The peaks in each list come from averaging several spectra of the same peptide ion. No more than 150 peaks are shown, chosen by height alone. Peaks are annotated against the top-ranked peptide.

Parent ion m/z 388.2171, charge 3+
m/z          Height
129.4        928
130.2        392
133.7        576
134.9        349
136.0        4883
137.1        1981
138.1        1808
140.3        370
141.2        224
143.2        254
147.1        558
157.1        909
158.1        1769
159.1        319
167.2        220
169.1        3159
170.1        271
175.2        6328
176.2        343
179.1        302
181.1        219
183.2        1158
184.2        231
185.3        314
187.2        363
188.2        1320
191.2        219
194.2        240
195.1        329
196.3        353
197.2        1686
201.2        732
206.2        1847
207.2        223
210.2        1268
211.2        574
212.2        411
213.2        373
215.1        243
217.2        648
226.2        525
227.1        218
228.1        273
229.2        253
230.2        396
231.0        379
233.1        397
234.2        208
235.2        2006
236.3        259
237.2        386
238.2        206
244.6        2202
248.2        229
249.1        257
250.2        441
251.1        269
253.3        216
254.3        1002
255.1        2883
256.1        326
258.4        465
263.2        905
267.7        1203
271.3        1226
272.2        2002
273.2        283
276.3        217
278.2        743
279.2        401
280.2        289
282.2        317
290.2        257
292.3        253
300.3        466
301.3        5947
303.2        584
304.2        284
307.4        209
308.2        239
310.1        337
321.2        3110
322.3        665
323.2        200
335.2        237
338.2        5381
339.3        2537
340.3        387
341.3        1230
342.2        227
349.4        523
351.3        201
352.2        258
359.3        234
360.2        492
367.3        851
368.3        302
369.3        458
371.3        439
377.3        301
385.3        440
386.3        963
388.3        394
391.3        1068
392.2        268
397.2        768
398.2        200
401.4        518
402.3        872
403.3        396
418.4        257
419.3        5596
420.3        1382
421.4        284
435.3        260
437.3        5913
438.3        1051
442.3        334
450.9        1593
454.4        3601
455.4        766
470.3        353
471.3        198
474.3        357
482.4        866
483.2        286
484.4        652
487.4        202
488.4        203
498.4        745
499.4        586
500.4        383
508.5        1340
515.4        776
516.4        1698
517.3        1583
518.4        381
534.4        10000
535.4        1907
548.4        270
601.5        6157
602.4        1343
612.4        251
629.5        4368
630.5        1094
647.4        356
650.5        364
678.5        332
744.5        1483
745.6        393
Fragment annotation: y4 = 534.4, y1 = 175.2, y3 = 437.3, b3 = 419.3, y2 = 338.2, immonium Y = 136.0, b5 = 629.5, y2-NH3 = 321.2, a2 = 235.2, y4 13C = 535.4, b4 = 516.4, y7^2+ = 450.9, y6 = 744.5, y8^2+ = 508.5, b3^2+ = 210.2, y4^2+ = 267.7, b5 13C = 630.5, a3 = 391.3, y3 13C = 438.3, y1-H2O = 157.1, b2 = 263.2, b3-NH3 = 402.3, y6 13C = 745.6, y5 = 647.4
Candidates, best first: {"FDRPLPVYR": "high, 99%"}
Modifications: none
Elemental formula: C55H83N15O13
Calculated mass: 1161.6295 Da
Order taken from the database: none

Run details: The analysed material came from Zea mays. Frag. method: HCD. Fragment masses are of low resolution, good to about 0.5 m/z.